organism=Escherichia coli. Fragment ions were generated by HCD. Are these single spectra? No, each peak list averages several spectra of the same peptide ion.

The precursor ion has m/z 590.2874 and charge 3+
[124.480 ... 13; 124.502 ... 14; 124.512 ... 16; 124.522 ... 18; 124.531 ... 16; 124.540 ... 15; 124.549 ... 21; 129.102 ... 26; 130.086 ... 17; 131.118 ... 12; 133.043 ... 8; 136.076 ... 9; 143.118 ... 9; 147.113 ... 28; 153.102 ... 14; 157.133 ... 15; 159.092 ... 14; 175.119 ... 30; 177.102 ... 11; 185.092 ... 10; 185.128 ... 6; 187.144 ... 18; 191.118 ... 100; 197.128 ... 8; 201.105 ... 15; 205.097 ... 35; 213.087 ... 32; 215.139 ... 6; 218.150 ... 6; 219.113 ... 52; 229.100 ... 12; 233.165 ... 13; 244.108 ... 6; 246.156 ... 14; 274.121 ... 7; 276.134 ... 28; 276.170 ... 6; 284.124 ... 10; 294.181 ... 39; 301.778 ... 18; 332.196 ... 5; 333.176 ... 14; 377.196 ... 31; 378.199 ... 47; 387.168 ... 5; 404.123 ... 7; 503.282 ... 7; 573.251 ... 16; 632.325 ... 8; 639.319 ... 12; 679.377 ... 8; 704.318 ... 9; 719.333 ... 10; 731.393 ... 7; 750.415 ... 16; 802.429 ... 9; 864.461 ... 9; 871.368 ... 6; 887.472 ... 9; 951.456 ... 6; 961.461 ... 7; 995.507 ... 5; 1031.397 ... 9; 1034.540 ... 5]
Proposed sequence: AFLC[Carbamidomethyl]GGEFHASNAIFK - 0.99
PTMs: carbamidomethylation on C4 | Theoretical neutral mass: 1767.8403 Da | Matched intensity: 34% | Backbone bonds with an ion: 9 of 15 | From protein: Deoxyribose operon repressor (deoR, P0ACK5) | Residues: 138-153 | Organism: Escherichia coli
Annotation:
129.102 → y1-H2O
130.086 → y1-NH3
133.043 → immonium C(cam)
147.113 → y1
191.118 → a2
219.113 → b2
276.170 → y2-H2O
294.181 → y2
332.196 → b3
404.123 → int C[Carbamidomethyl]GGE
639.319 → y12^2+
679.377 → y6
719.333 → y13^2+
750.415 → y7
887.472 → y8
1034.540 → y9